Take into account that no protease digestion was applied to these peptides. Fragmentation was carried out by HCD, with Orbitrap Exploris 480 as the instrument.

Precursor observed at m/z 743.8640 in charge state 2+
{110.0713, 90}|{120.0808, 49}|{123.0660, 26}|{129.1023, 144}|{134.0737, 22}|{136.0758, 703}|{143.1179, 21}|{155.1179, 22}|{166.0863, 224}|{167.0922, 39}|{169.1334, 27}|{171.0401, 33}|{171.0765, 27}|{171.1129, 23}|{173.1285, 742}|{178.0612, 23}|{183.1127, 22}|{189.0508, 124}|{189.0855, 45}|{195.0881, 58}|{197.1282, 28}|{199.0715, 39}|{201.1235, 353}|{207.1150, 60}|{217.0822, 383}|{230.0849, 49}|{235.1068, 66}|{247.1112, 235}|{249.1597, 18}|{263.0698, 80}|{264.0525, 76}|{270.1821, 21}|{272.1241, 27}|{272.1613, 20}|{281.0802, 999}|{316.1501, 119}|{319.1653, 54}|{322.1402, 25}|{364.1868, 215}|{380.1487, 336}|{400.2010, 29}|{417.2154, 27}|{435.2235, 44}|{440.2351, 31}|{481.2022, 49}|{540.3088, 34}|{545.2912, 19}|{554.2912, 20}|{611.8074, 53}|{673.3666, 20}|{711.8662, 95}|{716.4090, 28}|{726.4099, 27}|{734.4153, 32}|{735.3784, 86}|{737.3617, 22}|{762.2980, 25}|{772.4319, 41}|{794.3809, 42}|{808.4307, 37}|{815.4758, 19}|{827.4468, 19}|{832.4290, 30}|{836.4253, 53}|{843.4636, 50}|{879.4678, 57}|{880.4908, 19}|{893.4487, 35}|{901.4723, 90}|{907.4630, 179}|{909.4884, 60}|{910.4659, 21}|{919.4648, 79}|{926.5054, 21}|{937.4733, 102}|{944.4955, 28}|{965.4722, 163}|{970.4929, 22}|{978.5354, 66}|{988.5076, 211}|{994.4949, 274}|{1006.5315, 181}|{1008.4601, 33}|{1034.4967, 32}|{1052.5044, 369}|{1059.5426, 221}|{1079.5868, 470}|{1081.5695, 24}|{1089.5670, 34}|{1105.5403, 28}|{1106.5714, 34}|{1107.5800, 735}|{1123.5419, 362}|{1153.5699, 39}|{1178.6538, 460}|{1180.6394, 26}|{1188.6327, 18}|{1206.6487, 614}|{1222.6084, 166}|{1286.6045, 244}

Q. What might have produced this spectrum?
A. SLYASGRTTGIVM[Oxidation]D 99%

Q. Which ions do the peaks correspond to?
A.
  281.0802 y2
  380.1487 y3
  965.4722 y9
  1052.5044 y10
  1123.5419 y11
  1286.6045 y12
  201.1235 b2
  364.1868 b3
  435.2235 b4
  735.3784 b7
  836.4253 b8
  937.4733 b9
  994.4949 b10
  1107.5800 b11
  554.2912 b11^2+
  1206.6487 b12
  217.0822 y2-64
  263.0698 y2-18
  316.1501 y3-64
  901.4723 y9-64
  988.5076 y10-64
  1034.4967 y10-18
  1059.5426 y11-64
  1105.5403 y11-18
  1222.6084 y12-64
  183.1127 b2-18
  417.2154 b4-18
  919.4648 b9-18
  1089.5670 b11-18
  545.2912 b11-18^2+
  1188.6327 b12-18
  173.1285 a2
  808.4307 a8
  1079.5868 a11
  1178.6538 a12
  711.8662 precursor-64^2+
  143.1179 internal-GI-28
  171.1129 internal-GI
  207.1150 internal-YA-28
  235.1068 internal-YA
  247.1112 internal-VM[Oxidation]
  270.1821 internal-GIV
  272.1613 internal-TGI
  322.1402 internal-YAS
  136.0758 imm Y

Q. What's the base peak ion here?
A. For m/z 281.0802, the assignment is y2: the last 2 residues (MD), charge 1+.

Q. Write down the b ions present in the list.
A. b2, b3, b4, b7, b8, b9, b10, b11 and b12.

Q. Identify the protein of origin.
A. Actin, cytoplasmic 2 (ACTG1, P63261, Homo sapiens), residues 141 to 154 (not unique: other genes encoding it, 2).

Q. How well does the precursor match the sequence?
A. Expected m/z 743.8639; deviation +0.1 ppm.